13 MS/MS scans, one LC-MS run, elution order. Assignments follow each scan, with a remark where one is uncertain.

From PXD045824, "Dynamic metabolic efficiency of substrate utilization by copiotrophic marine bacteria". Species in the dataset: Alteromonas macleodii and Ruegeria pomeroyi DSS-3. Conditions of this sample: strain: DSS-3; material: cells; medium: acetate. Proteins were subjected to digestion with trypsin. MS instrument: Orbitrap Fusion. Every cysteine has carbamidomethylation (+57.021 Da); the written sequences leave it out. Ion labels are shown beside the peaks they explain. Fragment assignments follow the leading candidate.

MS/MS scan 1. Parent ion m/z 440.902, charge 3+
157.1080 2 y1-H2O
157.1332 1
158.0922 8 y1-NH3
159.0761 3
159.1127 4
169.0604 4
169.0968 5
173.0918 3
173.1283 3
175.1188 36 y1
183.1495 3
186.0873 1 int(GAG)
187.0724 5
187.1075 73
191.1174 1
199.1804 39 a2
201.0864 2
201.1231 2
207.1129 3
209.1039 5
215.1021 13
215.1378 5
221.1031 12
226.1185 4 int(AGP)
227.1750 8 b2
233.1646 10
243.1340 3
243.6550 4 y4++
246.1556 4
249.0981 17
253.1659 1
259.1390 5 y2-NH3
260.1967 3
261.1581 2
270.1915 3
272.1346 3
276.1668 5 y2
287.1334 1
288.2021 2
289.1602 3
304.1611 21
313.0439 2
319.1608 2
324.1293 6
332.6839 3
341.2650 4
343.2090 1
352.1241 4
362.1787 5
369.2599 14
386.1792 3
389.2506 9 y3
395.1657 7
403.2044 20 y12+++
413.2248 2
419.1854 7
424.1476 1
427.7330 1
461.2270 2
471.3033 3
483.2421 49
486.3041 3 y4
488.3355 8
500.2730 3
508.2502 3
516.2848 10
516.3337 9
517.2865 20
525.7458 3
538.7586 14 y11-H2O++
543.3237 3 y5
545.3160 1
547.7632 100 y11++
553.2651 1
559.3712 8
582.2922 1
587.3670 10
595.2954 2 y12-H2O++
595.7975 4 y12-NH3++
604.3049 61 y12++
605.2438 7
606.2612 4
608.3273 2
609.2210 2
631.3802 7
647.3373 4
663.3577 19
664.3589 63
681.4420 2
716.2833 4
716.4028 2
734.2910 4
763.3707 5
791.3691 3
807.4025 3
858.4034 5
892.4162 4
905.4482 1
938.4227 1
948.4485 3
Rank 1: LLEGQSGAGPITR with a sodium ion in place of a proton (+21.982 Da); the site is not settled, 90%
Source protein: 3-oxoacyl-[acyl-carrier-protein] synthase 2 (fabF, Q5LR60)
Measured neutral mass: 1319.684 Da

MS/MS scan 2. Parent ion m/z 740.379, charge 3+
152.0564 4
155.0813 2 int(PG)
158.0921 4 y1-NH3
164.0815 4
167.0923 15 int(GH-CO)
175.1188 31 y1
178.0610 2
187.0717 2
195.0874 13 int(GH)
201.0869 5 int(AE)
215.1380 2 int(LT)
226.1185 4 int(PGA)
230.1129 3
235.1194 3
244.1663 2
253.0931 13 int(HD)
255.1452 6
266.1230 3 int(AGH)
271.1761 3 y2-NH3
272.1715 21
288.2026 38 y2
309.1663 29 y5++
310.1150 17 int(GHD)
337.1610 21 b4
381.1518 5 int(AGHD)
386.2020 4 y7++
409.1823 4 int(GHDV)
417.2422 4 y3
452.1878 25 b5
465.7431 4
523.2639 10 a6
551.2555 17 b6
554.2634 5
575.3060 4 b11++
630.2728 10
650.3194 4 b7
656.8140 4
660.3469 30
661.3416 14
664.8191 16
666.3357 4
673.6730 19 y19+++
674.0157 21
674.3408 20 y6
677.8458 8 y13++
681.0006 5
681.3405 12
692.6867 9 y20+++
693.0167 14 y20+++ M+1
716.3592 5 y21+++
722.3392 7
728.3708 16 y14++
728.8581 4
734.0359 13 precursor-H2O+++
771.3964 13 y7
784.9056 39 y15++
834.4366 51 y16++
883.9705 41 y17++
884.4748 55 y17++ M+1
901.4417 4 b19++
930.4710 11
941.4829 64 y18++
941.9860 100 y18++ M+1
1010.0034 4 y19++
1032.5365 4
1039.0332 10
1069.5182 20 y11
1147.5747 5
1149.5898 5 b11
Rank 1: AAGHDVVLTREPGGSPGAEEIR as its M+1 isotope, 99%
Bond coverage: 16 of 21
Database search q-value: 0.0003
Source protein: Thymidylate kinase (tmk, Q5LPV9)
Measured neutral mass: 2218.115 Da (M+1 peak)

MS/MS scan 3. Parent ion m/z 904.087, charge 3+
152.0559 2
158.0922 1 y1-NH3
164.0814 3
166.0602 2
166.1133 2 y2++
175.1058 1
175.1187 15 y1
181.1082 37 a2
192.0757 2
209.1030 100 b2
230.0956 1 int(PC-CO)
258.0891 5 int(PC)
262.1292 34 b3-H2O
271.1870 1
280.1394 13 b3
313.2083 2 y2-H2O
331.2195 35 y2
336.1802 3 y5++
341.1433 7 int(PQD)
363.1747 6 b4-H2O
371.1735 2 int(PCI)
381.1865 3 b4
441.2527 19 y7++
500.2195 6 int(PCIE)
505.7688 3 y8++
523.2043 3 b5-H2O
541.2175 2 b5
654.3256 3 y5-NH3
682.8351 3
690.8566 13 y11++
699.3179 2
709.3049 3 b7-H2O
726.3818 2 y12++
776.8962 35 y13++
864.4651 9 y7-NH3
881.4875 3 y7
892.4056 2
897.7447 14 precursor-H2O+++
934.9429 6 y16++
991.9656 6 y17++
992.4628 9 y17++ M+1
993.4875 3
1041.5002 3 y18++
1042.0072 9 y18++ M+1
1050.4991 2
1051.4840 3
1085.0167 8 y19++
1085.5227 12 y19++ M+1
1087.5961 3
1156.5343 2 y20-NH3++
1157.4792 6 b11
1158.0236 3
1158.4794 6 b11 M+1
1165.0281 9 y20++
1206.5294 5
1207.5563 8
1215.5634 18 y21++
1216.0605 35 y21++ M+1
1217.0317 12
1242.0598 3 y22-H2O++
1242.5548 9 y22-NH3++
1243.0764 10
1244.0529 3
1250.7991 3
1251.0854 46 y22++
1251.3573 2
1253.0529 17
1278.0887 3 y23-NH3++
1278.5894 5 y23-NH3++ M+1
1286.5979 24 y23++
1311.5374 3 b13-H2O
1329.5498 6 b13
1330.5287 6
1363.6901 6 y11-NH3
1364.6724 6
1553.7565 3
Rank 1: HAATCSVNSNDTAPCIEPLPQDRR as its M+1 isotope, 99%
Bond coverage: 16 of 23
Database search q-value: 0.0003
Source protein: Poly(3-hydroxyalkanoate) polymerase family protein (SPO0112, Q5LWS0)
Measured neutral mass: 2709.239 Da (M+1 peak)

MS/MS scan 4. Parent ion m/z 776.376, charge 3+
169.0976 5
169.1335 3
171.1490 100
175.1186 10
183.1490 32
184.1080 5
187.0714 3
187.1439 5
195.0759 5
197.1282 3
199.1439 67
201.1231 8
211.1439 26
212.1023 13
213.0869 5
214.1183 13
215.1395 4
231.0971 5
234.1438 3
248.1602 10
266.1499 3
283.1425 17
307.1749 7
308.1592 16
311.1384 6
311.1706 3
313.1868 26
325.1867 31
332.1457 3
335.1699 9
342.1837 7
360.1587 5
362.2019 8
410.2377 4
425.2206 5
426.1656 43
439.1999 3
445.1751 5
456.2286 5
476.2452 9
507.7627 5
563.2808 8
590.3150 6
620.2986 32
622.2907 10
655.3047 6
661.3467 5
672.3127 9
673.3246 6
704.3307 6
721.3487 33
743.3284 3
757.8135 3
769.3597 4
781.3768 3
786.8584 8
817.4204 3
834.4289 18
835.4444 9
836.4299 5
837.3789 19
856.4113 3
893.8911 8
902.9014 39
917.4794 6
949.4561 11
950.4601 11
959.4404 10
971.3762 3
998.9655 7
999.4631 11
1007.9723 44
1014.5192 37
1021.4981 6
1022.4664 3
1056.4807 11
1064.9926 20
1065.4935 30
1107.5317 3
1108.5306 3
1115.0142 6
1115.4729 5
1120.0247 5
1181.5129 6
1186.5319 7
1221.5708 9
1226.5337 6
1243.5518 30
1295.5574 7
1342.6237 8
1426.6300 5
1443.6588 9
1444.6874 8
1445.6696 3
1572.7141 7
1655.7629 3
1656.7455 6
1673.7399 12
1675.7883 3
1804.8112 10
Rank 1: none found
Measured neutral mass: 2326.106 Da

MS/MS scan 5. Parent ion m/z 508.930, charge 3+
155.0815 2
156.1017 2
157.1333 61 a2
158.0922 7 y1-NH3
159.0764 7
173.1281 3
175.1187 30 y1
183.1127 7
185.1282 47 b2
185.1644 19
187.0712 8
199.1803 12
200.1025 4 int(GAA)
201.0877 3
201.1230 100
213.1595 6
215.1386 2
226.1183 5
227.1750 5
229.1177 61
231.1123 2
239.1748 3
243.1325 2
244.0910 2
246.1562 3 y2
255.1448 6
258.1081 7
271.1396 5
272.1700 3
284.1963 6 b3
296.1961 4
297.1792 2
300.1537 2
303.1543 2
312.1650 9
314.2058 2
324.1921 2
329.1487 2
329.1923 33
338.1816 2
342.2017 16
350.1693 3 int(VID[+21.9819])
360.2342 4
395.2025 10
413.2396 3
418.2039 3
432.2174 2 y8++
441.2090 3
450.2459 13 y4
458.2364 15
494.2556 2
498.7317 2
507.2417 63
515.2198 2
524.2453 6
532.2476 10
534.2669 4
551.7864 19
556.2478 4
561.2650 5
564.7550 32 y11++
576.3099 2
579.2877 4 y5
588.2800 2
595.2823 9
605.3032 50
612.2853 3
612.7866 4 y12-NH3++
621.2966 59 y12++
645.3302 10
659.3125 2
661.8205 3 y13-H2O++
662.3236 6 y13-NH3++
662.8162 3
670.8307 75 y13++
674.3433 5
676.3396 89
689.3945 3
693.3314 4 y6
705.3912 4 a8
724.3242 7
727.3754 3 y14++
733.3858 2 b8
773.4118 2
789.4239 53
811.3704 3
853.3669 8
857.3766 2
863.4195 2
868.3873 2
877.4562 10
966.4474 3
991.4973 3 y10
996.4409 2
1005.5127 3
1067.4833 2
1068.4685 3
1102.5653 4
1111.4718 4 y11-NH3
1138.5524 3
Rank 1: ALVIDGAAVNEGFAR with a sodium ion in place of a proton (+21.982 Da) (unlocalised), 90%
Source protein: Large ribosomal subunit protein uL4 (rplD, Q5LLU7)
Measured neutral mass: 1523.768 Da

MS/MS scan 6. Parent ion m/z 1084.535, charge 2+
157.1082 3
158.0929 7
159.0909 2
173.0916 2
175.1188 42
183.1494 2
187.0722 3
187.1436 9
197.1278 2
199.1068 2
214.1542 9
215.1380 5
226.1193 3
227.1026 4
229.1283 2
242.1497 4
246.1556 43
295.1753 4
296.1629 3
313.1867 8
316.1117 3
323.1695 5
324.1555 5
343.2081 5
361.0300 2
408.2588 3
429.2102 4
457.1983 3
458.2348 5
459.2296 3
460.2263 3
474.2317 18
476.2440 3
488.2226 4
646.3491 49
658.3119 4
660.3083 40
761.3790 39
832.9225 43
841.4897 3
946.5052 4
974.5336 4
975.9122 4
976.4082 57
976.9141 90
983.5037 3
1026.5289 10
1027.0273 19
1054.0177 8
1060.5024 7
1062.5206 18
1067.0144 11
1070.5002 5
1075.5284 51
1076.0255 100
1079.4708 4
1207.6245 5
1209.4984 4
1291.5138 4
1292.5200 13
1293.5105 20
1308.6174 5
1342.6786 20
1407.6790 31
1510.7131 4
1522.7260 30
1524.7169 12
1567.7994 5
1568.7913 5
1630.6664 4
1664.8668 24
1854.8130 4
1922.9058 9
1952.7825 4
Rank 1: unknown
Measured neutral mass: 2167.055 Da

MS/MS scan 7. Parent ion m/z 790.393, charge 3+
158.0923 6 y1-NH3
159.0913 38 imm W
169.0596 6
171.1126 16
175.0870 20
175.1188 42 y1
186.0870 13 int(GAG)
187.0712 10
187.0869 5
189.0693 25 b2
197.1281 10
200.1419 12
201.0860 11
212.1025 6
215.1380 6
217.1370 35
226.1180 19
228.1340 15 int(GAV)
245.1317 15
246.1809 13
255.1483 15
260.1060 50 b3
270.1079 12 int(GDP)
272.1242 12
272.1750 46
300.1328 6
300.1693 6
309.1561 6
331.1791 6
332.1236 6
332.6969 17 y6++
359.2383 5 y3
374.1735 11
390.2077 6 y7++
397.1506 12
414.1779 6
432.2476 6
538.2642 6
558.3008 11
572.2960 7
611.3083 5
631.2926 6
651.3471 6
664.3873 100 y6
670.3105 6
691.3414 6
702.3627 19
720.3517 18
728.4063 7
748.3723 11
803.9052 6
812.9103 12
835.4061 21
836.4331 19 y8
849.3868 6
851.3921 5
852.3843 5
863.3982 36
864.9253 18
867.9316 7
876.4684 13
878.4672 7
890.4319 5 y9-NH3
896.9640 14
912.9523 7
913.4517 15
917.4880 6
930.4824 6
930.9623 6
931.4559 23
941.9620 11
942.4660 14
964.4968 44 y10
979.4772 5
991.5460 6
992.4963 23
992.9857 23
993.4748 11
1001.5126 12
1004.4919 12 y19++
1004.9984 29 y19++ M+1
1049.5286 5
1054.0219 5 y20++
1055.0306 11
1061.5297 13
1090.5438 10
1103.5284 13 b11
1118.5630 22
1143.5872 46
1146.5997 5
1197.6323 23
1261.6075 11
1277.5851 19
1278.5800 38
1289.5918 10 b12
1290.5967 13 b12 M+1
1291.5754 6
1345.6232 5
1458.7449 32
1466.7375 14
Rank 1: MGAVTDDRISGWLGAGDPAHLAR as its M+3 isotope, 99%
Bond coverage: 11 of 22
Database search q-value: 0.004
Source protein: Phospholipase, patatin-like family (SPO2064, Q5LRR1)
Measured neutral mass: 2368.157 Da (M+3 peak)

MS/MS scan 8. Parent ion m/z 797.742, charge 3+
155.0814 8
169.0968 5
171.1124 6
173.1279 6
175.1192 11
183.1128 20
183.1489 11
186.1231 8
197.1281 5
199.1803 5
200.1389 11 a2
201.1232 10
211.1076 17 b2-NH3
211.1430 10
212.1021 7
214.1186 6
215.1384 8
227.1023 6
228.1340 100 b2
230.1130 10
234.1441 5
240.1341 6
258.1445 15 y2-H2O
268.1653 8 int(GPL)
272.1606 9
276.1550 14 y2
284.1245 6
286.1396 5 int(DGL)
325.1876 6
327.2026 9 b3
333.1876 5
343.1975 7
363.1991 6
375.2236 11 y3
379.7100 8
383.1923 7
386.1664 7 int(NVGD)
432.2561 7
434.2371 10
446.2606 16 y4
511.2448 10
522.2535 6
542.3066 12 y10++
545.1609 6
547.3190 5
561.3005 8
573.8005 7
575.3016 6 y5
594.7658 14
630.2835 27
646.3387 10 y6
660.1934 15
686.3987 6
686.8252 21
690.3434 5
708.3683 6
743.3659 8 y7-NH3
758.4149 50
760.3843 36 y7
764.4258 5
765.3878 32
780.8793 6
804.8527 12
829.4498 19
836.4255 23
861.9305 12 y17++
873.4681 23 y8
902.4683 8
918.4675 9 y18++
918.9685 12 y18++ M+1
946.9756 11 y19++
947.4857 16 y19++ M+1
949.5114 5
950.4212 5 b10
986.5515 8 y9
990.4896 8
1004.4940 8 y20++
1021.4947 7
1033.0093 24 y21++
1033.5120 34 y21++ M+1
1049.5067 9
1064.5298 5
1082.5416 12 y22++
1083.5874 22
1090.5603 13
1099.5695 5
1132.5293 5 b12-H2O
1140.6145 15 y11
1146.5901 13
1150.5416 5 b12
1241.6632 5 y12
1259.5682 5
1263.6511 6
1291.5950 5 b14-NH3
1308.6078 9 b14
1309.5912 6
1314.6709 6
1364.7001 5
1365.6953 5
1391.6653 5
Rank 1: LNVGDGLSDGVTTGPLINAEAVEK with a sodium ion in place of a proton (+21.982 Da); the site is not settled, 90%
Source protein: Succinate-semialdehyde dehydrogenase (gabD-2, Q5LN84)
Measured neutral mass: 2390.204 Da

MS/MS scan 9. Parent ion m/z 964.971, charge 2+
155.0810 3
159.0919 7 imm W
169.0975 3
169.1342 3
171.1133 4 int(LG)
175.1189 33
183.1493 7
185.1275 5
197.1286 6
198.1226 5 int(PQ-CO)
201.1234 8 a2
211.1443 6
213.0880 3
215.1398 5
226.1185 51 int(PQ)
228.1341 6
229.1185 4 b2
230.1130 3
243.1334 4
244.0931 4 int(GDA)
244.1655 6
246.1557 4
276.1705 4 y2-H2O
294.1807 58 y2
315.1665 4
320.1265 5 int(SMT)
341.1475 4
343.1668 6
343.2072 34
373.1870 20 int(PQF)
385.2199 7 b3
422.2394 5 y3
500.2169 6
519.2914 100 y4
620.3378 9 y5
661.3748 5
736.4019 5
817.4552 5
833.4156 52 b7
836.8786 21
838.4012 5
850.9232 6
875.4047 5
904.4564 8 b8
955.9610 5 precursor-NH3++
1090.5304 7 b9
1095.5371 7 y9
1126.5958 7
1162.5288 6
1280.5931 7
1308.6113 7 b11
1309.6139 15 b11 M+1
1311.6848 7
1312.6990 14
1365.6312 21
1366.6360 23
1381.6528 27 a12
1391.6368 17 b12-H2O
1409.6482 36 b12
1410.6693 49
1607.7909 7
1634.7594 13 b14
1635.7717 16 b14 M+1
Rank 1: LDRYLGDAWSMTPQFK as its M+1 isotope, 99%
Bond coverage: 9 of 15
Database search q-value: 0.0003
Source protein: Glutamate dehydrogenase (SPO1743, Q5LSM4)
Measured neutral mass: 1927.927 Da (M+1 peak)

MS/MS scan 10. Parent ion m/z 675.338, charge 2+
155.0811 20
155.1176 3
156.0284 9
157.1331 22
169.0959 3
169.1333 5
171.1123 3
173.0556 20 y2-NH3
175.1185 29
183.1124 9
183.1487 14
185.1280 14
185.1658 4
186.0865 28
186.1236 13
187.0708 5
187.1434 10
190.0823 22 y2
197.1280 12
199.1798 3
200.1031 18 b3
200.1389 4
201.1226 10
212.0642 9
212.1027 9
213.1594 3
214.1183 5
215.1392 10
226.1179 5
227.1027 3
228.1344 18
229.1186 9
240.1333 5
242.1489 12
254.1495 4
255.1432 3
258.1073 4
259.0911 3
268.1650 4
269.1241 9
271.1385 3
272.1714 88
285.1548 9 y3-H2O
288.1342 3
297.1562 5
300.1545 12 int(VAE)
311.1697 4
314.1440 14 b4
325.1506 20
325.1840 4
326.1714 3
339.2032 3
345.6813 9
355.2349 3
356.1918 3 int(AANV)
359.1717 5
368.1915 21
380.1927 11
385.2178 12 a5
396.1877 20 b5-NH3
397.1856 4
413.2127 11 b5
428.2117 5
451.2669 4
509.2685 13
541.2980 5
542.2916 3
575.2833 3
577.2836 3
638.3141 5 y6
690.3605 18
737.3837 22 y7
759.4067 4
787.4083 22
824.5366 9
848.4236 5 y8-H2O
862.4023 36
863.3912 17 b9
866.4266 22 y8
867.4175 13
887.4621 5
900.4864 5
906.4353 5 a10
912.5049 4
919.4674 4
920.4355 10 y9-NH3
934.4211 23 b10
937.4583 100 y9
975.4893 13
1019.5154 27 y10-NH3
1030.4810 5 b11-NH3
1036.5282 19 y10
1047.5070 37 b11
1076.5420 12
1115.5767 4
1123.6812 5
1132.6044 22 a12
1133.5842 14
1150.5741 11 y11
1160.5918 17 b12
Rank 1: GAANVAEVEALLNG, carrying a sodium ion in place of a proton (+21.982 Da) at an undetermined site, 90%
Source protein: Carboxyvinyl-carboxyphosphonate phosphorylmutase (SPO1085, Q5LUG9)
Measured neutral mass: 1348.661 Da

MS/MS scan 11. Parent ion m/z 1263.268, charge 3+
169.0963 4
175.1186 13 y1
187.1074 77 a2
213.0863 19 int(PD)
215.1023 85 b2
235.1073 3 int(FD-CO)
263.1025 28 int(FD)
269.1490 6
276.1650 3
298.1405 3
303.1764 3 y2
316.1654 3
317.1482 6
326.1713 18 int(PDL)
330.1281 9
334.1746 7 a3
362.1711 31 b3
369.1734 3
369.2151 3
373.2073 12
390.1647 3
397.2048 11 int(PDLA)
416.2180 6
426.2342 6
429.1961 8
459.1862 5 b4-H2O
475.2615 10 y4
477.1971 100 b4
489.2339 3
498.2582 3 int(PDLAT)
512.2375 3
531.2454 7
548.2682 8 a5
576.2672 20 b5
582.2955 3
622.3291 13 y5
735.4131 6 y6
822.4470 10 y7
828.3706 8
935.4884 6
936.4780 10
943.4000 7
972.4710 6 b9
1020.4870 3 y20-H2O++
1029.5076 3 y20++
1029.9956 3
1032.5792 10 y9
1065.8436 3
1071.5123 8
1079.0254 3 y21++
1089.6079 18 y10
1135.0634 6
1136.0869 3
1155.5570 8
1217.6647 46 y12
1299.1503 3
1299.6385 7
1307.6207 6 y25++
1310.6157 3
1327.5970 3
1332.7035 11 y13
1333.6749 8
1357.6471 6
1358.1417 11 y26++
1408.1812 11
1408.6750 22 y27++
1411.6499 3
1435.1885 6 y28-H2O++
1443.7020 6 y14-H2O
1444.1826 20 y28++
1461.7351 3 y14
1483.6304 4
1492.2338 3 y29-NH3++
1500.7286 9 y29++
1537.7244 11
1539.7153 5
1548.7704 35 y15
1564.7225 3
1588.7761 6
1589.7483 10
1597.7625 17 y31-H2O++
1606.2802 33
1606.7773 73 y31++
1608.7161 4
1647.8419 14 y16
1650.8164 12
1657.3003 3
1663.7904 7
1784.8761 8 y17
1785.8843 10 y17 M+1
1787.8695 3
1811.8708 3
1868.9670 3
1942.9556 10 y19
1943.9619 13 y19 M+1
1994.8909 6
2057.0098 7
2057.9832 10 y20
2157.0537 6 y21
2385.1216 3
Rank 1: DVFDVPDLATTNDDIVN[+0.9840]GTHVSEDGAGPLSLFTAQR, 95%
Bond coverage: 26 of 35
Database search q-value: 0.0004
Source protein: AMP nucleosidase (amn, Q5LM19)
Measured neutral mass: 3786.782 Da

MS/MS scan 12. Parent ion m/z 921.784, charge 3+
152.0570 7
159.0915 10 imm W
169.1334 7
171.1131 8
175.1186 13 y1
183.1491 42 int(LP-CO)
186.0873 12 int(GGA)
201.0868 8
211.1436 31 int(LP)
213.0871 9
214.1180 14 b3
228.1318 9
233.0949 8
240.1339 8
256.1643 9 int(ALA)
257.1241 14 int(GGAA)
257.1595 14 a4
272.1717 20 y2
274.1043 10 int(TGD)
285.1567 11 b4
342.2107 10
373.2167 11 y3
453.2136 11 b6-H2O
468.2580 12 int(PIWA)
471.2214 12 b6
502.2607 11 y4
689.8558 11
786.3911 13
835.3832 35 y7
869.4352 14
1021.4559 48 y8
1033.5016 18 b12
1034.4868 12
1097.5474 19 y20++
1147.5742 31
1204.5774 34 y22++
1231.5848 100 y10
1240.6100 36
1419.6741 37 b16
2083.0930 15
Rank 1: VGGAADVDALAAITGDLPIWAMMETPR plus a sodium ion in place of a proton (+21.982 Da), site not determined, 90%
Source protein: Citrate lyase, beta subunit (citE, Q5LXD8)
Measured neutral mass: 2762.330 Da

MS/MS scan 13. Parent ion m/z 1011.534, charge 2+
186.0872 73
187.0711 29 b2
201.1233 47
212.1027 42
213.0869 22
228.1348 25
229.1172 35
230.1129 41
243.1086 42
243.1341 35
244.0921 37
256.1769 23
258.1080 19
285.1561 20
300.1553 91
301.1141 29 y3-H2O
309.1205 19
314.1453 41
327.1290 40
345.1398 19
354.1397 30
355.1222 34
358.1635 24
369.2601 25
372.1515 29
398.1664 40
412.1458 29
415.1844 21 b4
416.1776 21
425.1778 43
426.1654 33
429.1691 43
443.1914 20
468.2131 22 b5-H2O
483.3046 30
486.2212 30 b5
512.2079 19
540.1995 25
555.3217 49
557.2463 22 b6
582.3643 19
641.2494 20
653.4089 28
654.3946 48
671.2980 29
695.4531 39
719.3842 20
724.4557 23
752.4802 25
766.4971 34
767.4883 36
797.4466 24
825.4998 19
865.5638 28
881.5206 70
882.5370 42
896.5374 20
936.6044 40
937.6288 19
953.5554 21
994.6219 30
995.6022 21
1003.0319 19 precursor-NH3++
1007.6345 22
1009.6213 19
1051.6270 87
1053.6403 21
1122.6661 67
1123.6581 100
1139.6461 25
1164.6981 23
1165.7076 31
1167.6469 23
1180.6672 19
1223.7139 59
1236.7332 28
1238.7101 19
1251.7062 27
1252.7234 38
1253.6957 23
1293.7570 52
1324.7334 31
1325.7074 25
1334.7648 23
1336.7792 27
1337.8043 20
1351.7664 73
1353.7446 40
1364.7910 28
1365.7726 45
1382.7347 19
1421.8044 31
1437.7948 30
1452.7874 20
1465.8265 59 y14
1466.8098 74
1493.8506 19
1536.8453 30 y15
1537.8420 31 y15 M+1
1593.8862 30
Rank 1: ADDLAAQGRLQPVLAALQDG, 25%
Measured neutral mass: 2021.053 Da